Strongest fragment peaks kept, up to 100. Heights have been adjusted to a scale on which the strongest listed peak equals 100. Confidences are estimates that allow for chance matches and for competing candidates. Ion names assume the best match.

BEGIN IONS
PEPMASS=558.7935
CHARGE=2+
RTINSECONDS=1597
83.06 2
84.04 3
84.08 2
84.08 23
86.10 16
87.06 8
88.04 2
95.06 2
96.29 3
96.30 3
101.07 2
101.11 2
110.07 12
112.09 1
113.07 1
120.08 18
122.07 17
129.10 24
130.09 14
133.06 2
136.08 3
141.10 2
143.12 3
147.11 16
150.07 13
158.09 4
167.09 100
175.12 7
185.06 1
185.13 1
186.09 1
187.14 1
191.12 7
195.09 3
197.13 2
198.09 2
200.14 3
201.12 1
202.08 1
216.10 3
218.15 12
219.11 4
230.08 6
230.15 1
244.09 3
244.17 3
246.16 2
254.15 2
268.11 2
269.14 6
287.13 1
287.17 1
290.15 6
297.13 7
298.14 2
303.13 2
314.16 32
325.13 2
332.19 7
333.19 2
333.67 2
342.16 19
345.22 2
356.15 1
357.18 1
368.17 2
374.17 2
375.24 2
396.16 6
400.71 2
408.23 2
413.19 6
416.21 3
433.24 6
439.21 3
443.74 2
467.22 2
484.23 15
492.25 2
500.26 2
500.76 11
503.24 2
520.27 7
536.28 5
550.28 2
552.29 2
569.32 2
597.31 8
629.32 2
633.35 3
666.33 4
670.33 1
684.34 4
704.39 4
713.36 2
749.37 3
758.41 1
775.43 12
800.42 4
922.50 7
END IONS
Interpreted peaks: 147.11 [y1], 218.15 [y2], 332.19 [y3], 433.24 [y4], 520.27 [y5], 633.35 [y6], 704.39 [y7], 775.43 [y8], 922.50 [y9], 195.09 [b1], 342.16 [b2], 413.19 [b3], 484.23 [b4], 597.31 [b5], 684.34 [b6], 129.10 [y1-H2O], 130.09 [y1-NH3], 200.14 [y2-H2O], 201.12 [y2-NH3], 416.21 [y4-NH3], 503.24 [y5-NH3], 758.41 [y8-NH3], 666.33 [b6-H2O], 333.67 [b6-H2O^2+], 167.09 [a1], 314.16 [a2], 569.32 [a5], 550.28 [precursor-NH3^2+], 158.09 [internal-NA-CO], 185.13 [internal-AL], 186.09 [internal-NA], 191.12 [internal-FA-CO], 198.09 [internal-TN-H2O], 216.10 [internal-TN], 219.11 [internal-FA], 287.13 [internal-TNA], 290.15 [internal-FAA], 303.13 [internal-STN], 374.17 [internal-STNA], 84.08 [imm(K-NH3)], 86.10 [imm(L/I)], 87.06 [imm(N)], 101.11 [imm(K)], 110.07 [imm(H)], 120.08 [imm(F)]
Peptide call: [+57.0215]-HFAALSTNAK (confidence 0.65) or H[+57.0215]FAALSTNAK (confidence 0.25)
Source protein: Glucose-6-phosphate isomerase (pgi, P0A6T2)
Location: 239-248
Taxon: Escherichia coli
Measured neutral mass: 1115.572 Da

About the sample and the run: Source organism: Escherichia coli. The proteins had been digested by trypsin. For these measurements the instrument was Q Exactive and fragmentation was done by HCD.